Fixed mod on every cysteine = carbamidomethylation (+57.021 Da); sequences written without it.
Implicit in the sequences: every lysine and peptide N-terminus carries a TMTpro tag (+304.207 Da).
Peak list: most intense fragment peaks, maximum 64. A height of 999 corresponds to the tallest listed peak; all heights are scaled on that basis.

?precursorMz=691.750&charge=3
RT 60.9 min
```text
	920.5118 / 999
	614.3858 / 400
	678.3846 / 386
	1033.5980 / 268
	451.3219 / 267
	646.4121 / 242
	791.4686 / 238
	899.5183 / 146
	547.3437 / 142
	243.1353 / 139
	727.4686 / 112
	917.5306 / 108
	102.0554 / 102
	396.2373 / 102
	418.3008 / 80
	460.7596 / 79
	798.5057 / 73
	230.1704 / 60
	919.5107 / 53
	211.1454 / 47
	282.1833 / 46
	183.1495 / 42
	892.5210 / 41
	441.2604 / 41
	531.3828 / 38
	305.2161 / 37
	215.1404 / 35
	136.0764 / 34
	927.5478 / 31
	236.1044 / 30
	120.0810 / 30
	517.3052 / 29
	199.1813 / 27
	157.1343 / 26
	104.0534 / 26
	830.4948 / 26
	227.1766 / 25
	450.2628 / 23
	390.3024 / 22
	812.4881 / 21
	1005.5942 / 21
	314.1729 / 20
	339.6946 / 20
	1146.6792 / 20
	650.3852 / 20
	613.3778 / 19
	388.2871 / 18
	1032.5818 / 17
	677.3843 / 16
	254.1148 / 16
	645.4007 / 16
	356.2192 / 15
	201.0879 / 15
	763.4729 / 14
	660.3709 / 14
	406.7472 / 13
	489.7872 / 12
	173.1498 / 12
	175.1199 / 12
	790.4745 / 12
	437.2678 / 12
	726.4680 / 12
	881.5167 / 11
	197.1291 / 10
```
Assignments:
- b5, 920.5118
- y2, 614.3858
- b3, 678.3846
- b6, 1033.5980
- y1, 451.3219
- b4, 791.4686
- b2, 547.3437
- internal LE, 243.1353
- y3, 727.4686
- imm(E), 102.0554
- b1, 418.3008
- y4, 798.5057
- a5, 892.5210
- whole tag, 305.2161
- internal LE-CO, 215.1404
- imm(Y), 136.0764
- y5, 927.5478
- internal II-CO, 199.1813
- imm(M), 104.0534
- internal II, 227.1766
- a1, 390.3024
- internal IEA, 314.1729
- b7, 1146.6792
- a3, 650.3852
- internal LEI, 356.2192
- internal EA, 201.0879
- a4, 763.4729
- b3-H2O, 660.3709
Potential peptides:
#1 LEMLEIIEAIYK (confidence 99%)
Matched intensity: 71%; Bond coverage: 11 of 11; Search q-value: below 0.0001; Source protein: Hippocalcin-like protein 4 (Hpcal4, Q8BGZ1); Position in protein: 119-130; Precursor neutral mass: 2072.228 Da

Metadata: Organism of origin: Mus musculus. Sample conditions: material: medial prefrontal cortex. The proteins had been digested by trypsin. MS used: Orbitrap Fusion Lumos.